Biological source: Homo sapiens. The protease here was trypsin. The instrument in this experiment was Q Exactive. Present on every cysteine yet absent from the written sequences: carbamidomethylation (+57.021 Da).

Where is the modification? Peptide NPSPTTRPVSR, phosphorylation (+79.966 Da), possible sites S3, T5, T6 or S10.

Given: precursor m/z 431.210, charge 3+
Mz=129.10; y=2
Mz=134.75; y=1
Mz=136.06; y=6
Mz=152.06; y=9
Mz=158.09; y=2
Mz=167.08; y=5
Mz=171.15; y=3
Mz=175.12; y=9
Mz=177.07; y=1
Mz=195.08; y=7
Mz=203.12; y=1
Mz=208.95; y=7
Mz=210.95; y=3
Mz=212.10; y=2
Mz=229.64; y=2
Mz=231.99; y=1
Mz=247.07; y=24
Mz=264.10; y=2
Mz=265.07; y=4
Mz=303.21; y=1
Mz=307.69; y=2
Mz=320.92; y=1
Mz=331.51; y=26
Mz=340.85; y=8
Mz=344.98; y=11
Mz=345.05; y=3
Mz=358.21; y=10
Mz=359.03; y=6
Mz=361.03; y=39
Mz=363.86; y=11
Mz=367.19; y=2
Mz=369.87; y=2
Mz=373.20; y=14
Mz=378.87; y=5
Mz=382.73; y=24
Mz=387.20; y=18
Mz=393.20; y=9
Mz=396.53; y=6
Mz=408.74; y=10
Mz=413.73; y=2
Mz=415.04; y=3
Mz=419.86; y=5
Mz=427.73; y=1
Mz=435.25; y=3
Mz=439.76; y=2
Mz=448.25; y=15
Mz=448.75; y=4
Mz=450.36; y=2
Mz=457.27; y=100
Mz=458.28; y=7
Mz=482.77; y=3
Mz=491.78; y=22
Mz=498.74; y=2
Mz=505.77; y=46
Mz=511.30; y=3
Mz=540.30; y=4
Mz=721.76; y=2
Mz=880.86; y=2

Take y7²⁺ at 408.74 and y8²⁺ at 457.27: this evidence fits S3 and not T5. The assignment to S3 agrees with y6²⁺ at 358.21, y7²⁺ at 408.74 and y8²⁺ at 457.27, while the assignment to T6 does not. S3, not S10, is consistent with y6²⁺ at 358.21, y7²⁺ at 408.74 and y8²⁺ at 457.27. With the modification at S3, the peptide reads NPS(ph)PTTRPVSR.

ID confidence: near certain
What each peak is: 158.09 y1-NH3, 175.12 y1, 195.08 b2-NH3, 212.10 b2, 229.64 y4²⁺, 307.69 y5²⁺, 358.21 y6²⁺, 393.20 y10³⁺, 408.74 y7²⁺, 448.25 y8-H2O²⁺, 448.75 y8-NH3²⁺, 457.27 y8²⁺, 458.28 y4, 491.78 y9-H3PO4²⁺, 540.30 y10-H3PO4²⁺